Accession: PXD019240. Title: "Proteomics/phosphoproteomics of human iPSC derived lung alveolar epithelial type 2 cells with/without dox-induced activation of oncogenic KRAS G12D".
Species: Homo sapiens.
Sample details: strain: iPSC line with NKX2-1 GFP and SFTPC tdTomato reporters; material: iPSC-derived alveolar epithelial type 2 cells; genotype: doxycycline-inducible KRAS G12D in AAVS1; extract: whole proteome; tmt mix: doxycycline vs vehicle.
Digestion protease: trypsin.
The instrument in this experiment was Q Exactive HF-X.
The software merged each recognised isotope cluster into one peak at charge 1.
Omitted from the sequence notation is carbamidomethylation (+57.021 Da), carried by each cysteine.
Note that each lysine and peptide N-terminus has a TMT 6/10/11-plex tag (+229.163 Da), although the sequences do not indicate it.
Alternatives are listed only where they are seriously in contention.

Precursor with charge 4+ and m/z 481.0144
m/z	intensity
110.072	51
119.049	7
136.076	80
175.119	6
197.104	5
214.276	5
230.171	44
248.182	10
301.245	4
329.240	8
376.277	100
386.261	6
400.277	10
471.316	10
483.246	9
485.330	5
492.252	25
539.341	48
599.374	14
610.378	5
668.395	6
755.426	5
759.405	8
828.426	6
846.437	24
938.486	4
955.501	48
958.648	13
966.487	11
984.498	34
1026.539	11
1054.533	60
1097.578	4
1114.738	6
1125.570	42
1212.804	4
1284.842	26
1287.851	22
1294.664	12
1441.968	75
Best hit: VAAQCSHAAVSAYK
Conf.: 99%
Modifications: only the fixed ones
Formula: C78[13C]8H139N21[15N]2O24S
Calculated monoisotopic mass: 1920.0293 Da
Precursor error: -0.4 ppm
Intensity explained: 64%
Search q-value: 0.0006
From protein: Peptidyl-tRNA hydrolase 2, mitochondrial (PTRH2, Q9Y3E5)
Protein positions: 82-95
Observed mass: 1920.028 Da
Order taken from the database: V10-S11
Fragment assignments: y1 at 376.277; imm(Y) at 136.076; b8 at 1054.533; imm(H) at 110.072; y2 at 539.341; cleaved tag at 230.171; b9 at 1125.570; b7(2+) at 492.252; b6 at 846.437; b4 at 599.374; a8 at 1026.539; b2 at 400.277; b3 at 471.316; b7-H2O(2+) at 483.246; b5 at 759.405; b1 at 329.240; b6-H2O at 828.426; y3 at 610.378; a1 at 301.245; a9 at 1097.578